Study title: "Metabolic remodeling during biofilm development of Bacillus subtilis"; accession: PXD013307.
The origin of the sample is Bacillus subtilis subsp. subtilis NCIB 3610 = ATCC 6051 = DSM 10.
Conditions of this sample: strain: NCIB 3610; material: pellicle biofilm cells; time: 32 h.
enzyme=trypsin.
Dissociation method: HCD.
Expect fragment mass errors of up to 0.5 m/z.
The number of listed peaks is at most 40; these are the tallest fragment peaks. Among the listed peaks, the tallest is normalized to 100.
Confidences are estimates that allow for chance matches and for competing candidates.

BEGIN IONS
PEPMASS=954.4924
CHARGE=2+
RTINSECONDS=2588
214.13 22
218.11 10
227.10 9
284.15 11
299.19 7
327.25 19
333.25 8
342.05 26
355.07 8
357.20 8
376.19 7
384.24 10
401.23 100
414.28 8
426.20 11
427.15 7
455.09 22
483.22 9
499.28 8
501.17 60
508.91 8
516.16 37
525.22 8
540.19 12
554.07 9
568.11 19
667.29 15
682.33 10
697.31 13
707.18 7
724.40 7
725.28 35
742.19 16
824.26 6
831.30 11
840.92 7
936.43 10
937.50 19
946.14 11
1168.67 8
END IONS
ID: NVLGENIDLNEPVPADAK
How sure: high
Mods: none
Formula: C82H134N22O30
Precursor error: +3.5 ppm
Explained intensity: 26%
Bond coverage: 8 of 17
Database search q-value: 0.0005
Species: Bacillus subtilis
Precursor neutral mass: 1906.970 Da
Order not fixed by the main ion series: N1-V2, E5-I7, D8-E11, P12-V13, P14-A15, A17-K18
Fragment matches: 218.11 [y2] | 333.25 [y3] | 501.17 [y5] | 697.31 [y7] | 1168.67 [y11] | 214.13 [b2] | 327.25 [b3] | 384.24 [b4] | 483.22 [y5-H2O] | 299.19 [a3]